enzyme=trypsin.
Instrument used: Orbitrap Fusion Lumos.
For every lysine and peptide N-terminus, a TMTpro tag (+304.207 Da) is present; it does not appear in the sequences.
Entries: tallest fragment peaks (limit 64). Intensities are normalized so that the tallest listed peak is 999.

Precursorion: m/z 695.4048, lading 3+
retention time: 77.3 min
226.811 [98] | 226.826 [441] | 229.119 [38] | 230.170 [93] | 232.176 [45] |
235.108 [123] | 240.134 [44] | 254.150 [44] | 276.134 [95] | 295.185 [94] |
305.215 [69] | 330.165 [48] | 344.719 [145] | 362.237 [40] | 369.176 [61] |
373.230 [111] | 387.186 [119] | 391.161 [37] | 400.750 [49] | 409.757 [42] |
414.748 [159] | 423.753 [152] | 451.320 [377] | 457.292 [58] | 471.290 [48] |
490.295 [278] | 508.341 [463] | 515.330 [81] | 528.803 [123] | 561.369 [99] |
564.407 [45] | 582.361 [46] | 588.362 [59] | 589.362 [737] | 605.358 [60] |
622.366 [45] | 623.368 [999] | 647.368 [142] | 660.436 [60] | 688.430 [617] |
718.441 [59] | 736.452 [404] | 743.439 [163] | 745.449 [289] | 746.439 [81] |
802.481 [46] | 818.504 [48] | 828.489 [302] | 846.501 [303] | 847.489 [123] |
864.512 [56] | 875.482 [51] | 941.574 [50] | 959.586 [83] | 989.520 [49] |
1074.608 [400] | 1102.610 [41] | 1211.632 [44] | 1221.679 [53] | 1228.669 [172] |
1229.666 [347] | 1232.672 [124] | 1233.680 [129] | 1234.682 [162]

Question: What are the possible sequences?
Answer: GQVVGTIDFQLNGK
Confidence: high, 99%
Other contenders: none

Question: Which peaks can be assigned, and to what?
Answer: 451.32 is y1, 508.34 is y2, 362.24 is b1, 490.30 is b2, 589.36 is b3, 688.43 is b4, 745.45 is b5, 846.50 is b6, 959.59 is b7, 1074.61 is b8, 1221.68 is b9, 605.36 is y3-NH3, 718.44 is y4-NH3, 423.75 is y5-NH3++, 828.49 is b6-H2O, 941.57 is b7-H2O, 561.37 is a3, 660.44 is a4, 818.50 is a6, 229.12 is internal ID, 276.13 is internal FQ, 330.17 is internal TID, 387.19 is internal GTID, 391.16 is internal DFQ, 305.22 is cleaved tag
Looks chimeric with: NLDVENLLR (2+, m/z 695.40): 515.33 is y4, 647.37 is b3, 743.44 is y6, 746.44 is b4, 875.48 is b5, 989.52 is b6, 1102.61 is b7